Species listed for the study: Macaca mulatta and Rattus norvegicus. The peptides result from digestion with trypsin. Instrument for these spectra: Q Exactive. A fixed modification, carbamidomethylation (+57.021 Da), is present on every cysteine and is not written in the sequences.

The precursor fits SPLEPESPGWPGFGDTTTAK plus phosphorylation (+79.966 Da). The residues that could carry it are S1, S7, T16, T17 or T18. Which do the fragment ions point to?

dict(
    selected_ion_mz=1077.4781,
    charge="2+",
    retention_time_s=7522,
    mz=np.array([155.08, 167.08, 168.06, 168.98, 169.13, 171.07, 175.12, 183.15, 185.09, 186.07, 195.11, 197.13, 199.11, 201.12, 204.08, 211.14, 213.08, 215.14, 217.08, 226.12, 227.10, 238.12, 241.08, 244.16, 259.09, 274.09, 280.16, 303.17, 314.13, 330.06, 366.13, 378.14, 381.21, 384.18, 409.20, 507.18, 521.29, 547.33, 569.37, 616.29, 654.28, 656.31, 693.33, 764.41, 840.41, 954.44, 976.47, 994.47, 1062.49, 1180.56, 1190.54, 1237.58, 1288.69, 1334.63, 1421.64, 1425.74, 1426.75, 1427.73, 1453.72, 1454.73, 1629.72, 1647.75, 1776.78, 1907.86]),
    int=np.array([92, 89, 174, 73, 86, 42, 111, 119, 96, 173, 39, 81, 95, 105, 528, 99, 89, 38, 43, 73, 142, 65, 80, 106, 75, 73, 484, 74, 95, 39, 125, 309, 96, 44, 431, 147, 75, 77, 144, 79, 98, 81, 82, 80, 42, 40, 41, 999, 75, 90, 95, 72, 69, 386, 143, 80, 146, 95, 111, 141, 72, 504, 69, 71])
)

A fit to b3 at 378.14, b4 at 507.18 and y16 at 1647.75 is obtained with S1 and not with S7. y10 at 994.47, y13 at 1334.63 and y16 at 1647.75 can be matched with the modification on S1, but not with it on T16. The evidence from y10 at 994.47, y13 at 1334.63 and y16 at 1647.75 fits S1 and not T17. It sits on S1: S[Phospho]PLEPESPGWPGFGDTTTAK.

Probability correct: 99%
Fragment matches: {"PG internal": 155.08, "b2-H3PO4": 167.08, "PL-CO internal": 183.15, "SP internal": 185.09, "EP-CO internal": 199.11, "y2-NH3": 201.12, "PL internal": 211.14, "ES internal": 217.08, "EP internal": 227.10, "b3-H3PO4": 280.16, "PES internal": 314.13, "b3": 378.14, "b4-H3PO4": 409.20, "b4": 507.18, "y5": 521.29, "PESPGW internal": 654.28, "y7": 693.33, "y8": 840.41, "y10-H2O": 976.47, "y10": 994.47, "b10-H3PO4": 1062.49, "y11": 1180.56, "y12": 1237.58, "y13": 1334.63, "y14": 1421.64, "y16-H2O": 1629.72, "y16": 1647.75, "y17": 1776.78}